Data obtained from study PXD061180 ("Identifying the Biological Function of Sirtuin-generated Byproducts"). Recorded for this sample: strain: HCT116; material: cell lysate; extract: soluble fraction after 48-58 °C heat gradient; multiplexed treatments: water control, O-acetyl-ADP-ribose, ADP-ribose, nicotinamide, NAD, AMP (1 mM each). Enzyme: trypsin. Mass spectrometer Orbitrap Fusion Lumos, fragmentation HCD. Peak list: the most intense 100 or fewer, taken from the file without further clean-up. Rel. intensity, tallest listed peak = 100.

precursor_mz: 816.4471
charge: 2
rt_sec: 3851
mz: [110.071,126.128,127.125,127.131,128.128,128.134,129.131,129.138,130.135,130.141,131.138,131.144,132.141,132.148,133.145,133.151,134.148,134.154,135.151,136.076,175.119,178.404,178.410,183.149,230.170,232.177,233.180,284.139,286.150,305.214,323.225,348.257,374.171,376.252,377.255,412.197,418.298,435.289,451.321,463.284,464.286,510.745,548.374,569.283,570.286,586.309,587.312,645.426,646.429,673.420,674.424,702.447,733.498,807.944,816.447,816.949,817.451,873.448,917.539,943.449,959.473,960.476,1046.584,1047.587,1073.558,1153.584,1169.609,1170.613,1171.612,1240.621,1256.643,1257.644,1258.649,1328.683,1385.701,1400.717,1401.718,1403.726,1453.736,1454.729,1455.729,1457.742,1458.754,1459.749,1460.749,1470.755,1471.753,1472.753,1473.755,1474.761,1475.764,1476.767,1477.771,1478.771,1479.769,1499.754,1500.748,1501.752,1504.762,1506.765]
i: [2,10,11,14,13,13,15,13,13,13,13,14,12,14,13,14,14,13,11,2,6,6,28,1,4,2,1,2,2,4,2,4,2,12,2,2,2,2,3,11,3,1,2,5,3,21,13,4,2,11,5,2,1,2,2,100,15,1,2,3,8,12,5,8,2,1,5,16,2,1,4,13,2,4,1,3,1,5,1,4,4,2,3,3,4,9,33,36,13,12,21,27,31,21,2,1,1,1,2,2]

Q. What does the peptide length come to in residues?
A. Peptide length = 11 residues.

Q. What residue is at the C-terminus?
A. R, that is, arginine.

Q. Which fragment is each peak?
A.
reporter ion	126.13
reporter ion	127.13
reporter ion	127.13
reporter ion	128.13
reporter ion	128.13
reporter ion	129.13
reporter ion	129.14
reporter ion	130.14
reporter ion	130.14
reporter ion	131.14
reporter ion	131.14
reporter ion	132.14
reporter ion	132.15
reporter ion	133.15
reporter ion	133.15
reporter ion	134.15
reporter ion	134.15
reporter ion	135.15
y1	175.12
y2-NH3	286.15
tag ion	305.21
a1	348.26
int. PFE	374.17
b1	376.25
b1 isotope	377.26
int. PWQ	412.20
a2	435.29
b2	463.28
b2 isotope	464.29
y4-NH3	569.28
y4-NH3 isotope	570.29
y4	586.31
y4 isotope	587.31
a4	645.43
a4 isotope	646.43
b4	673.42
b4 isotope	674.42
parent++	816.45
b6	917.54
y7	959.47
b7	1046.58
y9	1169.61
y10	1256.64

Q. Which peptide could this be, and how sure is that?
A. (+304.21)-ASPLPFEPWQR
Probability: 0.99